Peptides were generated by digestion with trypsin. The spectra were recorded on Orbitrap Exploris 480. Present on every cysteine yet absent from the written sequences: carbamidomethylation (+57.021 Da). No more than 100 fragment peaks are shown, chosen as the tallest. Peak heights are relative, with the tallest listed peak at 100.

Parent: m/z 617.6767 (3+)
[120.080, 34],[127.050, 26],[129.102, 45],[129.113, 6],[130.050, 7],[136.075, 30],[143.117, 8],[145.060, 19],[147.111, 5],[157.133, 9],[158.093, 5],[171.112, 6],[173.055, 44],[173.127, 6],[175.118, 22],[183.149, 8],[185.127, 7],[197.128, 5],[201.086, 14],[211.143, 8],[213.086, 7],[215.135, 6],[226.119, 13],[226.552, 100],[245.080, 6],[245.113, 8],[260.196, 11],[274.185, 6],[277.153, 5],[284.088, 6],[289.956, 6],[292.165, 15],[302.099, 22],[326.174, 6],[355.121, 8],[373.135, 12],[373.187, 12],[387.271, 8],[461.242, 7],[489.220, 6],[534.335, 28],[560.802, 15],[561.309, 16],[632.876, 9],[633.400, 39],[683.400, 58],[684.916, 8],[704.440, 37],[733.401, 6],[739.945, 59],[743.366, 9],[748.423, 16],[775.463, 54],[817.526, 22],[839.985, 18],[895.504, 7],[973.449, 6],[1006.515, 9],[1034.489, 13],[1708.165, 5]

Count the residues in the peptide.
It has 16 residues.

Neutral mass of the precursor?
First m/z − 1.00728, then × 3: 1850.008 Da.

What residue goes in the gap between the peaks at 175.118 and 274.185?
The gap is 99.067, which matches valine (V), residue mass 99.068.

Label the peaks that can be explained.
[(739.945, "y(12)^2+"), (683.400, "y(11)^2+"), (775.463, "y(13)^2+"), (173.055, "b(2)"), (633.400, "y(5)"), (704.440, "y(6)"), (120.080, "imm F"), (136.075, "imm Y"), (534.335, "y(4)"), (302.099, "b(3)"), (817.526, "y(7)"), (175.118, "y(1)"), (145.060, "a(2)"), (839.985, "y(14)^2+"), (561.309, "RYQI internal"), (201.086, "EA internal"), (1034.489, "b(9)"), (373.135, "b(4)"), (157.133, "AI-CO internal"), (632.876, "y(10)^2+"), (743.366, "b(7)"), (387.271, "y(3)"), (143.117, "AV-CO internal"), (355.121, "b(4)-H2O"), (185.127, "AI internal"), (274.185, "y(2)"), (129.113, "imm R"), (171.112, "AV internal"), (284.088, "b(3)-H2O"), (158.093, "y(1)-NH3")]

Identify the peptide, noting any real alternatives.
GDEAITRYQIAVFLVR
Assignment confidence: very strong